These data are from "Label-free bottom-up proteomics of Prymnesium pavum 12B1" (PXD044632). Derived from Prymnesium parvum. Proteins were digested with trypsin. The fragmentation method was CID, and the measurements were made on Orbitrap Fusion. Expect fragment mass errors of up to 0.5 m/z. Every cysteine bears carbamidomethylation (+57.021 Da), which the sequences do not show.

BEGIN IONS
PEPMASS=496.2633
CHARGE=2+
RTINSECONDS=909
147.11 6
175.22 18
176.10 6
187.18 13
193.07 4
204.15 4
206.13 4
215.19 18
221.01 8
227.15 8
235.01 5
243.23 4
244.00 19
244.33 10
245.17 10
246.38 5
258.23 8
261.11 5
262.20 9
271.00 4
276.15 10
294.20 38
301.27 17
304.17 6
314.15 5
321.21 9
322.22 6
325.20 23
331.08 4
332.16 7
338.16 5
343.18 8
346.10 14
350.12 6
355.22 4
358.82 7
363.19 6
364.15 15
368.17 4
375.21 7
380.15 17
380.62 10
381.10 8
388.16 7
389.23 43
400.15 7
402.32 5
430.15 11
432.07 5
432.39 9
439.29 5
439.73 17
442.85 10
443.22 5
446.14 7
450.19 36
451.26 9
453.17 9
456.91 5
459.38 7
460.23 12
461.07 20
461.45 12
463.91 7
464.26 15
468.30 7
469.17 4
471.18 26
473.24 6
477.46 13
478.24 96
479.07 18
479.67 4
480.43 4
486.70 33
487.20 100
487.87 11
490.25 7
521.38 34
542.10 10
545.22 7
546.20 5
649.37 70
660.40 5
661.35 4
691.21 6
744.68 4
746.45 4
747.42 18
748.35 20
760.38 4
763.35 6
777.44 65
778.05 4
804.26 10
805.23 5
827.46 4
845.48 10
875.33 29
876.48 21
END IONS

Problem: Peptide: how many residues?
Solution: Residue count: 10.

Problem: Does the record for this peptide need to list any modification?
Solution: Modified: yes (oxidation on M8).

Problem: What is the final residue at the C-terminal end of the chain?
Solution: Lysine, symbol K.

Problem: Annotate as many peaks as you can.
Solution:
| m/z | ion |
|---|---|
| 147.11 | y1 |
| 450.19 | y4 |
| 521.38 | y5 |
| 649.37 | y7 |
| 777.44 | y8 |
| 389.23 | y8(2+) |
| 439.73 | y9(2+) |
| 215.19 | b2 |
| 343.18 | b3 |
| 471.18 | b5 |
| 746.45 | b8 |
| 845.48 | b9 |
| 375.21 | y3-H2O |
| 760.38 | y8-NH3 |
| 325.20 | b3-H2O |
| 827.46 | b9-H2O |
| 187.18 | a2 |
| 487.20 | prec-H2O(2+) |
| 451.26 | y4 isotope |

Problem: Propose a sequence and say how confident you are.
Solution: ITQGAAGM(+15.99)VK (0.99)